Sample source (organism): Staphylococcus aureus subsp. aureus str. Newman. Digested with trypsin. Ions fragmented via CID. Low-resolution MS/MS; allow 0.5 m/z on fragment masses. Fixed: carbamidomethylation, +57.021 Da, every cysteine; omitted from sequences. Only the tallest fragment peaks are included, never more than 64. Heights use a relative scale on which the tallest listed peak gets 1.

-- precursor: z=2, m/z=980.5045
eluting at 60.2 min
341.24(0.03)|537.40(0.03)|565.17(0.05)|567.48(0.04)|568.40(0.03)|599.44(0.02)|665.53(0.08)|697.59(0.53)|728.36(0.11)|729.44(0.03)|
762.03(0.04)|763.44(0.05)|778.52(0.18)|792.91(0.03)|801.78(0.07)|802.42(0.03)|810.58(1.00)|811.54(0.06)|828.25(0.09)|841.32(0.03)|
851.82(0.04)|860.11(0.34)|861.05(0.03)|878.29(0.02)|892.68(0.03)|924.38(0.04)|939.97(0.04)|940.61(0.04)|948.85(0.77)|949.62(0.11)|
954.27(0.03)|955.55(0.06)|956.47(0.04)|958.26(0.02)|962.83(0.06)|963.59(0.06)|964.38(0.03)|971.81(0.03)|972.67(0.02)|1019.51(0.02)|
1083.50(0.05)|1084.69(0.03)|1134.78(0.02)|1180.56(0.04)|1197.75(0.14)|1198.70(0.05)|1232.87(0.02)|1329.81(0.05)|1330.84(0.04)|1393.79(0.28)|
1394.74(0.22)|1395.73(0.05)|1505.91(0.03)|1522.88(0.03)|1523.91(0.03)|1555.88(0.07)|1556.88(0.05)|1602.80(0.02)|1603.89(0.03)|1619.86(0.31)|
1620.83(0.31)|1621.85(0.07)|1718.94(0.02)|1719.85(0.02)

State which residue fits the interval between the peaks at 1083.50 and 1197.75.
The residue matching the gap of 114.25 is asparagine (N), residue mass 114.04.

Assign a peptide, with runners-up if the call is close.
- LKVPEPVNQNIYEM(+15.99)NR - 0.99

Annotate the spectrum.
- 341.24: b3
- 567.48: b5
- 599.44: y9(2+)
- 697.59: y11(2+)
- 728.36: y5
- 729.44: y5 13C
- 762.03: y12(2+)
- 810.58: y13(2+)
- 860.11: y14(2+)
- 955.55: y7
- 956.47: y7 13C
- 1083.50: y8
- 1084.69: y8 13C
- 1180.56: y9-17
- 1197.75: y9
- 1198.70: y9 13C
- 1232.87: b11
- 1393.79: y11
- 1394.74: y11 13C
- 1522.88: y12
- 1523.91: y12 13C
- 1602.80: y13-17
- 1619.86: y13
- 1620.83: y13 13C
- 1718.94: y14
- 1719.85: y14 13C

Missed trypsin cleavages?
Yes: after K2 (1 in all).

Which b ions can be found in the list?
b3, b5 and b11.

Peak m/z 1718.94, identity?
That peak, m/z 1718.94, is y14: the last 14 residues (VPEPVNQNIYEMNR), charge 1+.

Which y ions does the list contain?
y5, y7, y8, y9, y11, y12, y13 and y14.